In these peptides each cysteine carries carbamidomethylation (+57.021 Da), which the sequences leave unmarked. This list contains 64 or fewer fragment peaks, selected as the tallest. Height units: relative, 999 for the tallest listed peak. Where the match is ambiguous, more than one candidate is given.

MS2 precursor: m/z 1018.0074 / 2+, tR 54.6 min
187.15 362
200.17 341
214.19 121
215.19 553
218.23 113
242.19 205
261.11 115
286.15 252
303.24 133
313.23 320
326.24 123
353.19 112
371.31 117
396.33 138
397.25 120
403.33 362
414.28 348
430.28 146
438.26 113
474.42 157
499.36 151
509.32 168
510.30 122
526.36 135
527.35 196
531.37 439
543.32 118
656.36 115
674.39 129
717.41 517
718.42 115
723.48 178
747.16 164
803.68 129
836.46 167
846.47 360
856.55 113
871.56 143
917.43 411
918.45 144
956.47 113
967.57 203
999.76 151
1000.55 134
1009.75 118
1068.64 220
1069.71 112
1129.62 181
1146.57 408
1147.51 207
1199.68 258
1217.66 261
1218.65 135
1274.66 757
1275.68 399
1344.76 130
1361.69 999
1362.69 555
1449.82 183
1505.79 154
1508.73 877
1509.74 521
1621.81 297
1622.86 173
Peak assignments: nothing assigned
Peptide: not identified
Neutral mass: 2034.000 Da

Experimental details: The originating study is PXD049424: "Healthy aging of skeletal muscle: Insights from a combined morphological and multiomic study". Sample: Homo sapiens. Cryosections lysed in SDS buffer with sonication, reduced (TCEP), alkylated (IAA), S-Trap trypsin digestion; nano-LC C18 120 min gradient, DIA acquisition on Orbitrap with iRT standards; MaxQuant library-based LFQ. Recorded for this sample: material: skeletal muscle biopsy; clinical group: healthy (no neuromuscular disorder); extract: whole tissue protein lysate, tryptic digest. Enzyme used for proteolysis: trypsin. These are HCD spectra acquired on Orbitrap Fusion Lumos. MS2 resolution: low (0.5 m/z tolerance).